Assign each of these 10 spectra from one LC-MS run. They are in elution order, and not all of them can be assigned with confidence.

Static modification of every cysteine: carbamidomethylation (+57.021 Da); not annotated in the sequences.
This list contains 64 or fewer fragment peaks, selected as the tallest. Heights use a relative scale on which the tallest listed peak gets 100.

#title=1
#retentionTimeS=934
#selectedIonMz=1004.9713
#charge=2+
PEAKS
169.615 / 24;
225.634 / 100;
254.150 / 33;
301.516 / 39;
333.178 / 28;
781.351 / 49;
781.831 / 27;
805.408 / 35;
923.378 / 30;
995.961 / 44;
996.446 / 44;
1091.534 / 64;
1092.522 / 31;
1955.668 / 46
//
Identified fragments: 333.18 is y3, 805.41 is y8, 1091.53 is y12, 781.35 is b8, 254.15 is b3-18, 995.96 is parent-18^2+, 996.45 is parent-17^2+
Candidate peptides:
1) LSAAADDHHGASATGAKDDAK, 0.60
Observed mass: 2007.928 Da

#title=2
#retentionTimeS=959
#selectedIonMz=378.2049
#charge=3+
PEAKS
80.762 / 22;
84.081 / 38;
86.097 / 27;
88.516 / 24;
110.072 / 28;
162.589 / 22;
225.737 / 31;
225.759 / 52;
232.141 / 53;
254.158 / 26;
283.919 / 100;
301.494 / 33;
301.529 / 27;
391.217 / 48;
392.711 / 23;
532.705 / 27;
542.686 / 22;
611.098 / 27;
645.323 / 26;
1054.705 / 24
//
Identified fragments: 232.14 is y2, 645.32 is y6, 254.16 is b2, 391.22 is b3, 86.10 is immonium L/I, 110.07 is immonium H
Candidate peptides:
1) RPHPLQGDGR, 0.90
Modified residues: none | Molecular formula: C47H77N19O14 | Calculated monoisotopic mass: 1131.5897 Da | Explained intensity: 31% | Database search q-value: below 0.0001 | Protein match: RNase adapter RapZ (rapZ, A0ABY6I3E9) | Protein positions: 134-143 | Protein's organism: Streptomyces peucetius | Observed mass: 1131.593 Da

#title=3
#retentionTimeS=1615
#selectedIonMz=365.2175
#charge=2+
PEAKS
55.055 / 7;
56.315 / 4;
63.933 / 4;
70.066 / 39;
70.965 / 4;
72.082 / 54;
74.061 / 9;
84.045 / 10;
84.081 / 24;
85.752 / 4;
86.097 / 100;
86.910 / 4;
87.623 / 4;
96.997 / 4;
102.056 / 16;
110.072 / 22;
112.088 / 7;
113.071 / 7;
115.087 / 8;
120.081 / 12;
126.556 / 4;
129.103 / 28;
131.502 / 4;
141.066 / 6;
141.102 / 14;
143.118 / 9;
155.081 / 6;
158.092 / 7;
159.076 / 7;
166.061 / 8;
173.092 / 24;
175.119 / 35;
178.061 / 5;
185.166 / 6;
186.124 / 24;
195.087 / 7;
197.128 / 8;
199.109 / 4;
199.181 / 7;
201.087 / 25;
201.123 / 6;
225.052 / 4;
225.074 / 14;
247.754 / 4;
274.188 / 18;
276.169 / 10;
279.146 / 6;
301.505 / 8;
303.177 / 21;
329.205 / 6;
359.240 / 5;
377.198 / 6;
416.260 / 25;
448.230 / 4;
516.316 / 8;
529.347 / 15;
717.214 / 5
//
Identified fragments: 175.12 is y1, 303.18 is y3, 416.26 is y4, 529.35 is y5, 201.09 is b2, 158.09 is y1-17, 173.09 is a2, 84.05 is immonium E-18, 86.10 is immonium L/I, 102.06 is immonium E, 112.09 is immonium R-17
Candidate peptides:
1) AELLGAR, 0.85
Modified residues: none | Molecular formula: C31H56N10O10 | Calculated monoisotopic mass: 728.4181 Da | Explained intensity: 38% | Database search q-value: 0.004 | Protein match: 5-formyltetrahydrofolate cyclo-ligase (OGH68_15005, A0ABY6I742) | Protein positions: 13-19 | Protein's organism: Streptomyces peucetius | Observed mass: 728.420 Da

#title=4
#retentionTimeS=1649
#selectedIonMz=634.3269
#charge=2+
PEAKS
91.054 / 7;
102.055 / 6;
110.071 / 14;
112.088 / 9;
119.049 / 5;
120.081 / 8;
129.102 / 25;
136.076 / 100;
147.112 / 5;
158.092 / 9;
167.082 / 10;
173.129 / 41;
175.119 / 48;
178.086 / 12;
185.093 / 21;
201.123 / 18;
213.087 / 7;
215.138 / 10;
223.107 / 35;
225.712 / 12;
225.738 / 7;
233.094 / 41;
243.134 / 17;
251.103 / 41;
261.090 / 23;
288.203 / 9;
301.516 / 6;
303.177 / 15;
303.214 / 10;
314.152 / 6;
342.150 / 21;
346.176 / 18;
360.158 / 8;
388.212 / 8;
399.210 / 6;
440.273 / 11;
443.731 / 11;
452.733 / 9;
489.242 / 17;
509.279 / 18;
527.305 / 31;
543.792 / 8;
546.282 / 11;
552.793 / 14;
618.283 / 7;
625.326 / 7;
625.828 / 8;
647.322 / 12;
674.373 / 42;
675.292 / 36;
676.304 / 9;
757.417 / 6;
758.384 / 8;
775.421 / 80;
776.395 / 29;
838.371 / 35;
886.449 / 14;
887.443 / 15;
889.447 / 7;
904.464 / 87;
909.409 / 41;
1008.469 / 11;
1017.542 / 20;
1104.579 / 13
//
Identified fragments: 147.11 is y1, 303.21 is y2, 440.27 is y3, 527.31 is y4, 674.37 is y5, 775.42 is y6, 388.21 is y6^2+, 904.46 is y7, 452.73 is y7^2+, 1017.54 is y8, 509.28 is y8^2+, 1104.58 is y9, 552.79 is y9^2+, 251.10 is b2, 129.10 is y1-18, 757.42 is y6-18, 886.45 is y7-18, 887.44 is y7-17, 443.73 is y7-18^2+, 543.79 is y9-18^2+, 233.09 is b2-18, 346.18 is b3-18, 223.11 is a2, 625.33 is parent-18^2+, 173.13 is internal-SL-28, 201.12 is internal-SL, 215.14 is internal-LE-28, 243.13 is internal-LE, 102.06 is immonium E, 110.07 is immonium H, 112.09 is immonium R-17, 120.08 is immonium F, 136.08 is immonium Y, 625.83 is parent-18^2+ isotope
Candidate peptides:
1) YSLETFSHRK, 0.50
2) YSIETFSHRK, 0.50
Observed mass: 1266.639 Da
Probable second peptide in the scan: EMVAYGEGAADR [z=2] - 175.12 is y1, 261.09 is b2, 360.16 is b3, 489.24 is y5, 618.28 is y6, 838.37 is y8, 909.41 is y9, 1008.47 is y10

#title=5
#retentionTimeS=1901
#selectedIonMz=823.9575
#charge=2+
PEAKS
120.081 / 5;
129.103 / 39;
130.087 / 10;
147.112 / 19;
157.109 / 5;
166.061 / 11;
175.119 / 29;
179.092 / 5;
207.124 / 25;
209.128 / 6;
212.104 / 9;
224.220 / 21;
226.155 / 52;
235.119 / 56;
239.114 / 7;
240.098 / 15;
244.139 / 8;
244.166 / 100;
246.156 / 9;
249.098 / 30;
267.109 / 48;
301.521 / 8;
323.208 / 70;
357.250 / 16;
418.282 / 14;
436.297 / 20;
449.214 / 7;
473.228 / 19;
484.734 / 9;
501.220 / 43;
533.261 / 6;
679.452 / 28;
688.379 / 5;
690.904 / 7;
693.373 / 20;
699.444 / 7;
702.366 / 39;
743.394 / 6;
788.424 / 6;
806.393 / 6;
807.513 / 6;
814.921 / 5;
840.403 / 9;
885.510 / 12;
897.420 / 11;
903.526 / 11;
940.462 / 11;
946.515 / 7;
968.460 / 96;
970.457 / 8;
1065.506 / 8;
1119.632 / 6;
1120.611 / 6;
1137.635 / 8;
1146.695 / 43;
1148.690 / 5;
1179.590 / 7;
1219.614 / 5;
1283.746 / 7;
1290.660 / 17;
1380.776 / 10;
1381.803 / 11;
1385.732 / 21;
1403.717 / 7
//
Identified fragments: 147.11 is y1, 244.17 is y2, 357.25 is y3, 679.45 is y6, 807.51 is y8, 1146.70 is y11, 1283.75 is y12, 690.90 is y13^2+, 267.11 is b2, 501.22 is b4, 840.40 is b7, 897.42 is b8, 449.21 is b8^2+, 968.46 is b9, 484.73 is b9^2+, 1065.51 is b10, 533.26 is b10^2+, 1290.66 is b12, 702.37 is b13^2+, 129.10 is y1-18, 130.09 is y1-17, 226.16 is y2-18, 249.10 is b2-18, 1385.73 is b13-18, 693.37 is b13-18^2+, 239.11 is a2, 473.23 is a4, 940.46 is a9, 207.12 is internal-HP-28, 235.12 is internal-HP, 323.21 is internal-PPK
Candidate peptides:
1) (+42.01)-SHPHPELGAPPKLPK, 0.99
Modified residues: acetylation on the N-terminus | Molecular formula: C76H119N21O20 | Calculated monoisotopic mass: 1645.8940 Da | Explained intensity: 74% | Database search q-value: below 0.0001 | Observed mass: 1645.900 Da

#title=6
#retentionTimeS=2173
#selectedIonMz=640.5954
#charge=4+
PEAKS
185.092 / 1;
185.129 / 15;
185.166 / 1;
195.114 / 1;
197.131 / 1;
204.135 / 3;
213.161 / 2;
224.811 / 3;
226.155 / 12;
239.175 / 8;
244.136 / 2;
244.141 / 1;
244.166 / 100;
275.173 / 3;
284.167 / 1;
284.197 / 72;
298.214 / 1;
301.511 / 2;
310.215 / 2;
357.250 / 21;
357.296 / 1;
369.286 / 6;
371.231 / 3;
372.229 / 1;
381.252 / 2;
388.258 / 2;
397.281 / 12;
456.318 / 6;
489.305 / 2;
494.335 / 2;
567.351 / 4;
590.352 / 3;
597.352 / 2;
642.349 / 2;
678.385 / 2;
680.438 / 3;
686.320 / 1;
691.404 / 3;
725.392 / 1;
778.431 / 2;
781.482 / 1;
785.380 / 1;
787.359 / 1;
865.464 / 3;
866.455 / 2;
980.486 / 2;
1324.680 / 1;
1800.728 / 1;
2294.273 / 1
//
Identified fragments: 204.14 is y2, 275.17 is y3, 388.26 is y4, 489.31 is y5, 590.35 is y6, 691.40 is y7, 778.43 is y8, 865.46 is y9, 980.49 is y10, 371.23 is b3, 567.35 is b5, 680.44 is b6, 781.48 is b7, 725.39 is b14-17^2+
Candidate peptides:
1) KIEPVLTEGKGGEQLDSSTTTLAGK, 0.90
Modified residues: none | Molecular formula: C109H187N29O41 | Calculated monoisotopic mass: 2558.3439 Da | Explained intensity: 11% | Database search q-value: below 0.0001 | Observed mass: 2558.352 Da

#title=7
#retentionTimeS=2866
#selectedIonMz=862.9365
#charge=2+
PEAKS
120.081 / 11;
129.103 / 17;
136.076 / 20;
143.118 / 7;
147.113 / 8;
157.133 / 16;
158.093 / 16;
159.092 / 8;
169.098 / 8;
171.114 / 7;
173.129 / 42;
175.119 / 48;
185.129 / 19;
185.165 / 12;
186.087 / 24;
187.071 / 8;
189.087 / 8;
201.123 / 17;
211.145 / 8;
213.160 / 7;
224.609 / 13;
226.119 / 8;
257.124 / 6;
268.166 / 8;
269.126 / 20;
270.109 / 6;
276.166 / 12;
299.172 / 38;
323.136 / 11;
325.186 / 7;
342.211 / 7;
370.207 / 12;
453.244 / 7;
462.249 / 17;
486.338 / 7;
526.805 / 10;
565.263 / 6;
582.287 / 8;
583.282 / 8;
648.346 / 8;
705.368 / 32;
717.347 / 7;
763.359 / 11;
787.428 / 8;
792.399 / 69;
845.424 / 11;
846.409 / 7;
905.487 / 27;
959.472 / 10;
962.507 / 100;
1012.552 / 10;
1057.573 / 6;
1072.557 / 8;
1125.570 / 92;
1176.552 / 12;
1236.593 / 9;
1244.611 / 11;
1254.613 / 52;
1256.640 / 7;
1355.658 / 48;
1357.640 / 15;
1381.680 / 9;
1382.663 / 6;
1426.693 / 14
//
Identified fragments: 175.12 is y1, 276.17 is y2, 462.25 is y3, 648.35 is y5, 705.37 is y6, 792.40 is y7, 905.49 is y8, 453.24 is y8^2+, 962.51 is y9, 1125.57 is y10, 1254.61 is y11, 1355.66 is y12, 1426.69 is y13, 185.13 is b2, 299.17 is b3, 370.21 is b4, 763.36 is b7, 158.09 is y1-17, 1236.59 is y11-18, 582.29 is b6-18, 157.13 is a2, 143.12 is internal-GL-28, 171.11 is internal-GL, 173.13 is internal-LS-28, 186.09 is internal-AN, 201.12 is internal-LS, 257.12 is internal-ANA, 136.08 is immonium Y, 159.09 is immonium W
Candidate peptides:
1) LANATEYGLSGSVWTR, 0.99
Modified residues: none | Molecular formula: C76H117N21O25 | Calculated monoisotopic mass: 1723.8529 Da | Explained intensity: 71% | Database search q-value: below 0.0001 | Protein match: Aldehyde dehydrogenase family protein (OGH68_06725, A0ABY6I5C3) | Protein positions: 377-392 | Protein's organism: Streptomyces peucetius | Observed mass: 1723.858 Da

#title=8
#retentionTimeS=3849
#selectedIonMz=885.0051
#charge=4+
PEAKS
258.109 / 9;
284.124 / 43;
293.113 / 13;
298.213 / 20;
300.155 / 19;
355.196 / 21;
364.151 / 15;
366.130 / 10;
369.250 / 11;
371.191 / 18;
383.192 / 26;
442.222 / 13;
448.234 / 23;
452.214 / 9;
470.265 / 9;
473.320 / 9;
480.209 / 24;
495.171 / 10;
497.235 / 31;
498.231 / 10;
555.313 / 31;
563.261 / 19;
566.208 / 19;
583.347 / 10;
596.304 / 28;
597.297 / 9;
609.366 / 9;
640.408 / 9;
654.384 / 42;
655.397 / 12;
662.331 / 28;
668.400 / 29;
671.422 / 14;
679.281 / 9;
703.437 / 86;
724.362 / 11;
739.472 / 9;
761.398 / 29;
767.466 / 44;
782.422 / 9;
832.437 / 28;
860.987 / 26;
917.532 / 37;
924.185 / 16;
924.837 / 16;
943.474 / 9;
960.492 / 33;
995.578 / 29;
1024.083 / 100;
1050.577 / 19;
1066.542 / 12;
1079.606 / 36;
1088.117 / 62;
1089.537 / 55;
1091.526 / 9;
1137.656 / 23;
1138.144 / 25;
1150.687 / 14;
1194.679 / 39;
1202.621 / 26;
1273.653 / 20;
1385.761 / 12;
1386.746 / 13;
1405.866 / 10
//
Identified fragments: 473.32 is y4, 1150.69 is y11, 1405.87 is y13, 703.44 is y13^2+, 860.99 is y16^2+, 917.53 is y17^2+, 995.58 is y19^2+, 1024.08 is y20^2+, 1088.12 is y21^2+, 1137.66 is y22^2+, 1194.68 is y23^2+, 1385.76 is y27^2+, 924.19 is y27^3+, 298.21 is b3, 369.25 is b4, 555.31 is b6, 668.40 is b7, 767.47 is b8, 1050.58 is b11, 1079.61 is y21-17^2+, 640.41 is a7, 739.47 is a8, 258.11 is internal-AGE, 284.12 is internal-PDA, 300.16 is internal-GEL, 371.19 is internal-LAGE, 383.19 is internal-VPDA, 497.24 is internal-PDAVN, 596.30 is internal-PDAVNV
Candidate peptides:
1) LALAGELVPDAVNVQGGVIAEDVRPGLPLAEKLGR, 0.90
Modified residues: none | Molecular formula: C157H266N44O48 | Calculated monoisotopic mass: 3535.9726 Da | Explained intensity: 58% | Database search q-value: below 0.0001 | Protein match: D-3-phosphoglycerate dehydrogenase (serA, A0ABY6IC59) | Protein positions: 302-336 | Protein's organism: Streptomyces peucetius | Observed mass: 3535.991 Da

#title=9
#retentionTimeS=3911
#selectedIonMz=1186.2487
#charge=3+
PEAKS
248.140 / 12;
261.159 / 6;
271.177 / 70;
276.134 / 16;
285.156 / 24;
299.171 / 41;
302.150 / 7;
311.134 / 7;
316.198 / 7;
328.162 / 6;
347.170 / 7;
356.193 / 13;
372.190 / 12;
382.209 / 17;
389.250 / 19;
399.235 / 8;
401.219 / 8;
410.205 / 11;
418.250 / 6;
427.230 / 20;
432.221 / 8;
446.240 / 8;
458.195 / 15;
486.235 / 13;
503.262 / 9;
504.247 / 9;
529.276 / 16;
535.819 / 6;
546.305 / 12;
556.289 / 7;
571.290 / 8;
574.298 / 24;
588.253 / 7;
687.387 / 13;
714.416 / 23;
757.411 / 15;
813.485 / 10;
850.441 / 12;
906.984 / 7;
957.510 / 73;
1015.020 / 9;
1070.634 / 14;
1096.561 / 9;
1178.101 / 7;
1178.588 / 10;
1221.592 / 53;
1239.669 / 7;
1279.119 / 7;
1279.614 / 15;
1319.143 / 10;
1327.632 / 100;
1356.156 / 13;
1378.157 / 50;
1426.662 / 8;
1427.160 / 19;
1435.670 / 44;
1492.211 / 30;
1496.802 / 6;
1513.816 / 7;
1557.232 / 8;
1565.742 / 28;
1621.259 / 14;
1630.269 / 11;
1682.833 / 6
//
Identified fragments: 389.25 is y3, 714.42 is y6, 813.49 is y7, 1070.63 is y9, 535.82 is y9^2+, 1513.82 is y13, 757.41 is y13^2+, 850.44 is y15^2+, 906.98 is y16^2+, 957.51 is y17^2+, 1015.02 is y18^2+, 1096.56 is y19^2+, 1178.10 is y20^2+, 1221.59 is y21^2+, 1279.12 is y22^2+, 1327.63 is y23^2+, 1378.16 is y24^2+, 1435.67 is y25^2+, 1492.21 is y26^2+, 1565.74 is y27^2+, 299.17 is b4, 427.23 is b5, 574.30 is b6, 687.39 is b7, 271.18 is y2-17, 1239.67 is y11-17, 1496.80 is y13-17, 1682.83 is y15-17, 1319.14 is y23-17^2+, 1426.66 is y25-18^2+, 1427.16 is y25-17^2+, 1557.23 is y27-17^2+, 1621.26 is y28-17^2+, 410.21 is b5-17, 556.29 is b6-18, 399.24 is a5, 546.31 is a6, 248.14 is internal-QF-28, 261.16 is internal-FL, 276.13 is internal-QF, 285.16 is internal-GVQ, 356.19 is internal-AGVQ, 432.22 is internal-GVQF, 486.24 is internal-LGEW, 504.25 is internal-QFLD, 1279.61 is y22^2+ isotope
Candidate peptides:
1) AAGVQFLDTPDSYYDTLGEWAGETRVPVETLR, 0.99
Modified residues: none | Molecular formula: C159H238N40O53 | Calculated monoisotopic mass: 3555.7158 Da | Explained intensity: 84% | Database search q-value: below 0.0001 | Protein match: 4-hydroxyphenylpyruvate dioxygenase (hppD, A0ABY6I8Q6) | Protein positions: 287-318 | Protein's organism: Streptomyces peucetius | Observed mass: 3555.724 Da

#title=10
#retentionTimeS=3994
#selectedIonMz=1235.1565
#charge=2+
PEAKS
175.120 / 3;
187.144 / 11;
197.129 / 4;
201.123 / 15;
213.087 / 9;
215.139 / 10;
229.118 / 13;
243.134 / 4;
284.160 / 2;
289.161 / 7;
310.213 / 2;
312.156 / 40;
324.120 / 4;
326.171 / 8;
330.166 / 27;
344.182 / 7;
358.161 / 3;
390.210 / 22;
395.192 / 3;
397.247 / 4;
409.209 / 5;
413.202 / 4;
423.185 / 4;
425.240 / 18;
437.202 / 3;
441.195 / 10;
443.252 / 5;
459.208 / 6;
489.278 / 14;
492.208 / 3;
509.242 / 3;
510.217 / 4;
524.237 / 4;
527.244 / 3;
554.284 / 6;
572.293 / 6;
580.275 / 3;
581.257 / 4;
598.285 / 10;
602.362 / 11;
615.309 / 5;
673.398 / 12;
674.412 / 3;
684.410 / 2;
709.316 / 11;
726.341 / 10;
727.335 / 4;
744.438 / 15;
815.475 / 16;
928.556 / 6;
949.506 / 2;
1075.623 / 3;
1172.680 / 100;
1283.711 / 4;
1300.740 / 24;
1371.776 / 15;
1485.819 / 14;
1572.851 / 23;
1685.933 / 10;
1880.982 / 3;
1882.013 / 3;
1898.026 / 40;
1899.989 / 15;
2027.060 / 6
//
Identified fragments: 175.12 is y1, 289.16 is y3, 390.21 is y4, 489.28 is y5, 602.36 is y6, 673.40 is y7, 744.44 is y8, 815.48 is y9, 928.56 is y10, 1075.62 is y11, 1172.68 is y12, 1300.74 is y13, 1371.78 is y14, 1485.82 is y15, 1572.85 is y16, 1685.93 is y17, 1898.03 is y19, 949.51 is y19^2+, 2027.06 is y20, 229.12 is b2, 330.17 is b3, 443.25 is b4, 572.29 is b5, 1283.71 is y13-17, 1880.98 is y19-17, 312.16 is b3-18, 425.24 is b4-18, 554.28 is b5-18, 201.12 is a2, 187.14 is internal-LT-28, 197.13 is internal-LT-18, 213.09 is internal-PD, 215.14 is internal-LT, 243.13 is internal-IE, 326.17 is internal-PDL, 344.18 is internal-TIE, 413.20 is internal-PDLS, 527.24 is internal-PDLSN, 598.29 is internal-PDLSNA
Candidate peptides:
1) DLTIEPDLSNAQPFLAAALVTGGR, 0.99
Modified residues: none | Molecular formula: C109H177N29O36 | Calculated monoisotopic mass: 2468.2911 Da | Explained intensity: 82% | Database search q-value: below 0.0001 | Protein match: 3-phosphoshikimate 1-carboxyvinyltransferase (aroA, A0ABY6IEF2) | Protein positions: 259-282 | Protein's organism: Streptomyces peucetius | Observed mass: 2468.298 Da

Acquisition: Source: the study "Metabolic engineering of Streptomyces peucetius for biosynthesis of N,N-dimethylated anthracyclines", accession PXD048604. Derived from Streptomyces peucetius subsp. caesius. Proteins were cut into peptides with trypsin. The fragmentation method was HCD, and the measurements were made on Q Exactive HF.